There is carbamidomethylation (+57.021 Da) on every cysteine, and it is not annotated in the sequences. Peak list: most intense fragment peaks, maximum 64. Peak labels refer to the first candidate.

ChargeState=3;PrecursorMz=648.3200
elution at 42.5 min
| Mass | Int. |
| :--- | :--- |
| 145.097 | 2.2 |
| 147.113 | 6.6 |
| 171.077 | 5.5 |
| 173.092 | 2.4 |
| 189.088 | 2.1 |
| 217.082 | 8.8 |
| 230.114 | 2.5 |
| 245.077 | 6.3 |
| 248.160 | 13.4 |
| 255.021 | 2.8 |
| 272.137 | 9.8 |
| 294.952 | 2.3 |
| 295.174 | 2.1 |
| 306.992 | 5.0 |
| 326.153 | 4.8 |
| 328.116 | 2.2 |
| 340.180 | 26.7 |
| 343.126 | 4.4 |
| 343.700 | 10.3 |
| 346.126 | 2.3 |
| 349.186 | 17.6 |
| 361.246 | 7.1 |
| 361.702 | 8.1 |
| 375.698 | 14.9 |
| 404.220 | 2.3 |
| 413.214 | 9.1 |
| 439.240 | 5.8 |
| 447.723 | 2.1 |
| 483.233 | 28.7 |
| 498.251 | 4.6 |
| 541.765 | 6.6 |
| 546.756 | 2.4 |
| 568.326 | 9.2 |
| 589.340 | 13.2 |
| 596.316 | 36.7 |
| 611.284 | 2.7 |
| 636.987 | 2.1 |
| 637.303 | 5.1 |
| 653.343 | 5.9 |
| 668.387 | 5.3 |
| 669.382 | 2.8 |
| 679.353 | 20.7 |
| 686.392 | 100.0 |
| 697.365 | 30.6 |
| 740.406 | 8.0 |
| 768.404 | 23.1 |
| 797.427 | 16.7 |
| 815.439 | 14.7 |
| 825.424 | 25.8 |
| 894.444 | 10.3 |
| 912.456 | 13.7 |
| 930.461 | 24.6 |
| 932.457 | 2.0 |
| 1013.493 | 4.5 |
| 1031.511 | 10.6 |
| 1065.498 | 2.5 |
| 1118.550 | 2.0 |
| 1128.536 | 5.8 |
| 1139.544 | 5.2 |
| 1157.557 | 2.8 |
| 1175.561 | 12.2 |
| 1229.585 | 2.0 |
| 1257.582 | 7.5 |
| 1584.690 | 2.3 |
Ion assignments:
  147.11 y1
  248.16 y2
  361.25 y3
  589.34 y5
  295.17 y5(2+)
  686.39 y6
  343.70 y6(2+)
  815.44 y7
  930.46 y8
  1031.51 y9
  1118.55 y10
  1175.56 y11
  272.14 b2
  483.23 b5
  596.32 b6
  697.37 b7
  349.19 b7(2+)
  768.40 b8
  825.42 b9
  413.21 b9(2+)
  912.46 b10
  1128.54 b12
  1257.58 b13
  668.39 y6-18
  797.43 y7-18
  1157.56 y11-18
  1229.59 y12-17
  679.35 b7-18
  340.18 b7-18(2+)
  375.70 b8-18(2+)
  894.44 b10-18
  447.72 b10-18(2+)
  498.25 b11-18(2+)
  568.33 a6
  740.41 a8
  145.10 int TA-28
  171.08 int ST-18
  173.09 int TA
  189.09 int ST
  217.08 int TD
  230.11 int TAG
  245.08 int DE
  326.15 int PPM
  328.12 int TDE-18
  346.13 int TDE
  439.24 int PPML
Best hit: RDPGGITAGSTDEPPMLTK
P(correct): 90%
Precursor error: -4.3 ppm | Backbone bonds with an ion: 14 of 18 | Source protein: B-cell CLL/lymphoma 7 protein family member C (BCL7C, Q8WUZ0) | Order not fixed by the main ion series: R1-D2, P3-G5, P15-M16

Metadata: Species: Homo sapiens. Fragmentation technique: HCD.